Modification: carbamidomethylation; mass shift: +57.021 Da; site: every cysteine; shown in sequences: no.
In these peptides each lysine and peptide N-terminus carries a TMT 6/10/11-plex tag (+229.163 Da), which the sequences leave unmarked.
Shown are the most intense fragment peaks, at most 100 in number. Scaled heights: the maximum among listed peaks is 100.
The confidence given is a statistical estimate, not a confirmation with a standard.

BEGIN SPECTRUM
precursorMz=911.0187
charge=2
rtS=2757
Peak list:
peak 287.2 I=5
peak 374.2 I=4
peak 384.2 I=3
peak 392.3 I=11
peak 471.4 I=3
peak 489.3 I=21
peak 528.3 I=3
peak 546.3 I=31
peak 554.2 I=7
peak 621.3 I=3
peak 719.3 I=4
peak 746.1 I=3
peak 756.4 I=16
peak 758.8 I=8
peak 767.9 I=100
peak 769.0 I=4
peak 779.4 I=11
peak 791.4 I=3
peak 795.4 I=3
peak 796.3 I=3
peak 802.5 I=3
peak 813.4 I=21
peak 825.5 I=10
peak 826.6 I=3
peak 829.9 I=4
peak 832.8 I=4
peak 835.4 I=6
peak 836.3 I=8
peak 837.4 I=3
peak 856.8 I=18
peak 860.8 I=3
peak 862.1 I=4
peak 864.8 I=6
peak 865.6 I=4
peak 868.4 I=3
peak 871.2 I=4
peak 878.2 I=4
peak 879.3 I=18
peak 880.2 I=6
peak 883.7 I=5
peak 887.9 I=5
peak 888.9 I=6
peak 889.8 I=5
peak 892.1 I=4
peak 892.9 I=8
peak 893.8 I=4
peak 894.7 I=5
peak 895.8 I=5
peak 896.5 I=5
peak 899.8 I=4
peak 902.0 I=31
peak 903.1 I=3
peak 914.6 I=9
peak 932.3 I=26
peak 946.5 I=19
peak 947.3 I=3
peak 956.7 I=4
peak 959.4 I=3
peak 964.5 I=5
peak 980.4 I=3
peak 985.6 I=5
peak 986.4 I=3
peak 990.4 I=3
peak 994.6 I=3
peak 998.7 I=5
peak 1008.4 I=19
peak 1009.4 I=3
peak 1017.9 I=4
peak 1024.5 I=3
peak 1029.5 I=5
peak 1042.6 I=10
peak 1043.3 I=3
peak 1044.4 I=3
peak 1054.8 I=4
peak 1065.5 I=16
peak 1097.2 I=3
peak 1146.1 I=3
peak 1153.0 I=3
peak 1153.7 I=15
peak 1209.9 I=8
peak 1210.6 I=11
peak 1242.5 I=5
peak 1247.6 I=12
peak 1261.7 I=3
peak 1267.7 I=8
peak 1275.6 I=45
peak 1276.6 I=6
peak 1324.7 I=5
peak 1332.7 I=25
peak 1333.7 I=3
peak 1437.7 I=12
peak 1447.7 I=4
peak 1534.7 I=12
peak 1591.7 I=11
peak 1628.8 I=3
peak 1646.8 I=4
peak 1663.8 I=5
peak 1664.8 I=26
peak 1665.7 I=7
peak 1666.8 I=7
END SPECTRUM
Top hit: GPP[Oxidation]GPQGATGPLGP[Oxidation]K
Assignment confidence: 0.90
Other contenders: nothing close
Formula: C75[13C]8H135N19[15N]2O24 | Monoisotopic mass: 1820.0198 Da | Intensity explained: 55% | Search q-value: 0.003 | Taxon: Homo sapiens | Observed mass: 1820.023 Da | Order taken from the database: P5-Q6, P11-L12, P14-K15
Annotated peaks: y14(2+) (767.9), b12 (1275.6), y3 (546.3), p-18(2+) (902.0), b13 (1332.7), y2 (489.3), y6 (813.4), b9 (1008.4), y5 (756.4), b10 (1065.5), y14 (1534.7), a12 (1247.6), y13 (1437.7), b6 (779.4), y9 (1042.6), y7 (914.6), y11 (1267.7), y14-18(2+) (758.8), b7 (836.3), b4 (554.2), b12+i (1276.6), y12 (1324.7), b1 (287.2), y8 (985.6), y7-18 (896.5), y13(2+) (719.3), y3-18 (528.3), b7+i (837.4), b9+i (1009.4), y6-17 (796.3), b13+i (1333.7), y6-18 (795.4), b2 (384.2), b9-18 (990.4), y9-18 (1024.5)

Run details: Sample organism: Homo sapiens. Digested with trypsin. Mass spectrometer: Orbitrap Fusion. Fragmentation method: CID. The fragment scans are low resolution (about ±0.5 m/z).